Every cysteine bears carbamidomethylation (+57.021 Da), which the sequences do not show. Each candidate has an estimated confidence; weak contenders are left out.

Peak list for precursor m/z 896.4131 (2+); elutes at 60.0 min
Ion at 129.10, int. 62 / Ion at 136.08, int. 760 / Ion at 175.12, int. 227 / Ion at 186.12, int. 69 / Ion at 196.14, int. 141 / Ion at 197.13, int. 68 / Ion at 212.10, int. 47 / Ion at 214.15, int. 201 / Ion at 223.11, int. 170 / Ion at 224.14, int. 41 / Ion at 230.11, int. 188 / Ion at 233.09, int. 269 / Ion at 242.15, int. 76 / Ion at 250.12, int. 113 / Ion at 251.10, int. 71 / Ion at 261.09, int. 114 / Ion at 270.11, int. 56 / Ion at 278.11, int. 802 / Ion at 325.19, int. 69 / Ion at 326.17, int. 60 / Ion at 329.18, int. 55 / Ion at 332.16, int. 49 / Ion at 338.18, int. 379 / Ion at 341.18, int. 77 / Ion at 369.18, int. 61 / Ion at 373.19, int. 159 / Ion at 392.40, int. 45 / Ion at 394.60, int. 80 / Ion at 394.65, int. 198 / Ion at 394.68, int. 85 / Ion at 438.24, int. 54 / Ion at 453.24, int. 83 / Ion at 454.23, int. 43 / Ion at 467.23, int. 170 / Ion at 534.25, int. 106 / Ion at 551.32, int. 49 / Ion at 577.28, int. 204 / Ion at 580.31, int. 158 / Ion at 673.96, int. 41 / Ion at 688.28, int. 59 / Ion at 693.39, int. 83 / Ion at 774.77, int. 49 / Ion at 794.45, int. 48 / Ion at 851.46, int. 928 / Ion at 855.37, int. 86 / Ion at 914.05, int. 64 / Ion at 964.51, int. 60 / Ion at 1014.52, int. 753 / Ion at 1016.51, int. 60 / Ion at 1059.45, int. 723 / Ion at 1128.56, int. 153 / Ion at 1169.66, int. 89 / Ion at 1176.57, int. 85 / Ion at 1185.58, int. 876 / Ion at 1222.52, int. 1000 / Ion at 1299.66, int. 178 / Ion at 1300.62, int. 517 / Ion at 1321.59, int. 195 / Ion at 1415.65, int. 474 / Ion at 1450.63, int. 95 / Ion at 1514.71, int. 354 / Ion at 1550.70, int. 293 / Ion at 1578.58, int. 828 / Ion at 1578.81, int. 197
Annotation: 175.12 is y1+; 338.18 is y2+; 467.23 is y3+; 580.31 is y4+; 693.39 is y5+; 794.45 is y6+; 851.46 is y7+; 1014.52 is y8+; 1128.56 is y9+; 1185.58 is y10+; 1300.62 is y11+; 1415.65 is y12+; 1514.71 is y13+; 278.11 is b2+; 261.09 is b2-NH3+; 250.12 is a2+; 136.08 is immonium Y
Sequences that fit:
- YNVDDGNYGTLLEYR	very high
Formula: C79H114N20O28
Monoisotopic mass: 1790.8111 Da
Precursor mass error: +0.3 ppm
Cleavages seen: 13 of 14
Neutral mass: 1790.812 Da
Residues whose order the peaks leave open: Y1-N2

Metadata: Biological source: Schistosoma mansoni. Sample details: material: esophageal fragment of adult worm; time: adult, 45 days after mouse infection. Peptides were produced with trypsin as the protease. MS instrument: Q Exactive HF.